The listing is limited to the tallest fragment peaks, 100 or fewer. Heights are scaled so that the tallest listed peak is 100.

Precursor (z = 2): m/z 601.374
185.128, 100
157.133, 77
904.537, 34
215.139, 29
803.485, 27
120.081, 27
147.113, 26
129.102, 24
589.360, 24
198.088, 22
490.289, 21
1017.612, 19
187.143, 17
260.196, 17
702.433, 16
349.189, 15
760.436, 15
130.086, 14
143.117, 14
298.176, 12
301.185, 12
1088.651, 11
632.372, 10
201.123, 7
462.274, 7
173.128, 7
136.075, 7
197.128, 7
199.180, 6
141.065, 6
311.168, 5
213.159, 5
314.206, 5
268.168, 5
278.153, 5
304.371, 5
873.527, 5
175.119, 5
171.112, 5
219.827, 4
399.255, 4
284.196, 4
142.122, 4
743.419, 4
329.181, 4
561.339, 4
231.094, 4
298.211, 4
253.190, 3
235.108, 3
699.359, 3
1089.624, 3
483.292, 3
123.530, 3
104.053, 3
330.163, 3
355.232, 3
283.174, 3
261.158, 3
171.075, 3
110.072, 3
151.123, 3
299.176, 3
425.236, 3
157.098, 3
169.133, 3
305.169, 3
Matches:
#1 LALTTIVTELK - secure, 99%
Formula: C55H100N12O17
Bond coverage: 9 of 10
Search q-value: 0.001
Source protein: RPN1 N-terminal domain-containing protein (PCOR1329_LOCUS2386, A0ABN9PMC5)
Neutral mass: 1200.733 Da
Labelled peaks: 129.102 y1-H2O+ | 130.086 y1-NH3+ | 147.113 y1+ | 157.133 a2+ | 173.128 int. VT-CO | 185.128 b2+ | 187.143 int. LT-CO | 197.128 int. LT-H2O | 201.123 int. VT | 213.159 int. IV | 215.139 int. LT | 260.196 y2+ | 298.211 b3+ | 314.206 int. TIV | 330.163 int. VTE | 399.255 b4+ | 490.289 y4+ | 589.360 y5+ | 702.433 y6+ | 803.485 y7+ | 904.537 y8+ | 1017.612 y9+ | 1088.651 y10+

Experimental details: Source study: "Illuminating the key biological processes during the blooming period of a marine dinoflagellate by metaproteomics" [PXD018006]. Organism(s): Prorocentrum donghaiense. The sample: material: cells (field phytoplankton); setting: coastal sea, dinoflagellate bloom area; extract: tryptic peptides, high-pH reversed-phase fraction. Proteins were proteolysed with trypsin. Instrument used: Q Exactive HF. Fragmentation used: HCD.